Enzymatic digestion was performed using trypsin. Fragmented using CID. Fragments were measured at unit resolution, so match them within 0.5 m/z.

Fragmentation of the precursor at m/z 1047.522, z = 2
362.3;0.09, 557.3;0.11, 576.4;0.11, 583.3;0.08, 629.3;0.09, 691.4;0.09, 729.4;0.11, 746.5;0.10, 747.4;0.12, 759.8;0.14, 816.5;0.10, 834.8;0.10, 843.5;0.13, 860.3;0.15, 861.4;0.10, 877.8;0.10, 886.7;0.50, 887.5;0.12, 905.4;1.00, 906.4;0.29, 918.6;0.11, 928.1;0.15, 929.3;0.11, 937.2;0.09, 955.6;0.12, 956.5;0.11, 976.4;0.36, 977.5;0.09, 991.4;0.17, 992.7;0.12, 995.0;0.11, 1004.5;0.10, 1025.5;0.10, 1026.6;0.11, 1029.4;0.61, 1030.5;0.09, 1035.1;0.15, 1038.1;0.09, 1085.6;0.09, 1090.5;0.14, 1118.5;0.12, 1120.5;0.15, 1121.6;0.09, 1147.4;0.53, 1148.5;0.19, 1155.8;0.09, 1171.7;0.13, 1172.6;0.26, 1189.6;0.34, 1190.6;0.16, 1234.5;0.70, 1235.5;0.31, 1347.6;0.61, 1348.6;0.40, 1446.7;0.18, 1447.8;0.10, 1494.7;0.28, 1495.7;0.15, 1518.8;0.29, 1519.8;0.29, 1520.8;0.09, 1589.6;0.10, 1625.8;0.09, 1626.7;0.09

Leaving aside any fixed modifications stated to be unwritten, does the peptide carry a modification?
No, none.

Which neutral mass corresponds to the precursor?
The m/z less the proton mass (1.00728), all multiplied by 2, is 2093.029 Da.

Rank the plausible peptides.
1. LGGQLMFLSGNAPSSEAGETK, probability 90%

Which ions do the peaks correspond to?
| m/z | ion |
|---|---|
| 583.3 | b6-NH3 |
| 729.4 | b7-H2O |
| 747.4 | b7 |
| 843.5 | b8-NH3 |
| 860.3 | b8 |
| 861.4 | b8 M+1 |
| 905.4 | y9 |
| 906.4 | y9 M+1 |
| 976.4 | y10 |
| 977.5 | y10 M+1 |
| 1004.5 | b10 |
| 1090.5 | y11 |
| 1118.5 | b11 |
| 1147.4 | y12 |
| 1148.5 | y12 M+1 |
| 1172.6 | b12-NH3 |
| 1189.6 | b12 |
| 1190.6 | b12 M+1 |
| 1234.5 | y13 |
| 1235.5 | y13 M+1 |
| 1347.6 | y14 |
| 1348.6 | y14 M+1 |
| 1494.7 | y15 |
| 1495.7 | y15 M+1 |
| 1589.6 | b16 |
| 1625.8 | y16 |
| 1626.7 | y16 M+1 |

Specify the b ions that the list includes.
b7, b8, b10, b11, b12 and b16.

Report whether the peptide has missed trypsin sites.
No, none.

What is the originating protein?
Thymidine phosphorylase (A0A8W8J1Q4), residues 280 to 300 (other genes whose proteins hold it: 1).

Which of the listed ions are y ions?
y9, y10, y11, y12, y13, y14, y15 and y16.